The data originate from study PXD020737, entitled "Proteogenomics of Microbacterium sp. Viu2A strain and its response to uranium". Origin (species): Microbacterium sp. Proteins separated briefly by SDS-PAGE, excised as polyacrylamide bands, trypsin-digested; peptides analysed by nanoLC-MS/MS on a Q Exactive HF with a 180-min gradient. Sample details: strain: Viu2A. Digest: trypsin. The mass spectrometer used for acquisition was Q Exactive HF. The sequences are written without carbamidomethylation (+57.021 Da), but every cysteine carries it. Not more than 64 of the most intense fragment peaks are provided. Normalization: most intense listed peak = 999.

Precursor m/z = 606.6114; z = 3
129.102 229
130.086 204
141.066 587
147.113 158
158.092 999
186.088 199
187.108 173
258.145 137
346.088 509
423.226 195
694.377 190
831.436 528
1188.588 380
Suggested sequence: NADDDVDELHATVFEK (90%)
Mods: none; Formula: C77H116N20O31; Precursor error: +0.5 ppm; Bond coverage: 6 of 15; Measured neutral mass: 1816.812 Da; Order not shown by the fragments: N1-A2, D3-V6, D7-L9, A11-V13, F14-E15
Marked peaks:
129.102 229 y1-H2O
130.086 204 y1-NH3
141.066 587 ?
147.113 158 y1
158.092 999 a2
186.088 199 b2
187.108 173 ?
258.145 137 y2-H2O
346.088 509 DDD internal
423.226 195 y3
694.377 190 y6
831.436 528 y7
1188.588 380 y10